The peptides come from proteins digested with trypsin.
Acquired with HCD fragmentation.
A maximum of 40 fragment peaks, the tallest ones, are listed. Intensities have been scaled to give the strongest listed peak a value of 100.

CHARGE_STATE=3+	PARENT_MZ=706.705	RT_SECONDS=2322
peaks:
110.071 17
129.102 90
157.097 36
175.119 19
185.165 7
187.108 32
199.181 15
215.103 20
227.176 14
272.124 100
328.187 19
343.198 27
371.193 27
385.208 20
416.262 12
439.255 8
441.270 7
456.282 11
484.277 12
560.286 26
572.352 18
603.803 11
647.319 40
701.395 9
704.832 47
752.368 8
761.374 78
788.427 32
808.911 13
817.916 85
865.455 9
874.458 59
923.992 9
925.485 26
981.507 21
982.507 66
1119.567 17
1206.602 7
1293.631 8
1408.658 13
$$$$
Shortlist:
#1 GVDVLLIDSSHGHSEGVLQR [99%]
PTMs: none
Cleavages seen: 16 of 19
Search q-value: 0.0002
Measured neutral mass: 2117.093 Da
Termini: one end was not made by the enzyme
Fragment annotation: 110.071 immonium H, 129.102 a2, 157.097 b2, 175.119 y1, 187.108 internal VD-CO, 199.181 internal LL-CO, 215.103 internal VD, 227.176 internal LL, 272.124 b3, 328.187 internal DVL, 343.198 a4, 371.193 b4, 416.262 y3, 441.270 internal DVLL, 456.282 a5, 484.277 b5, 560.286 y10^2, 572.352 y5, 603.803 y11^2, 647.319 y12^2, 701.395 y6, 704.832 y13^2, 752.368 y14-H2O^2, 761.374 y14^2, 788.427 y7, 808.911 y15-H2O^2, 817.916 y15^2, 865.455 y16-H2O^2, 874.458 y16^2, 923.992 y17^2, 925.485 y8, 981.507 y18^2, 982.507 y9, 1119.567 y10, 1206.602 y11, 1293.631 y12, 1408.658 y13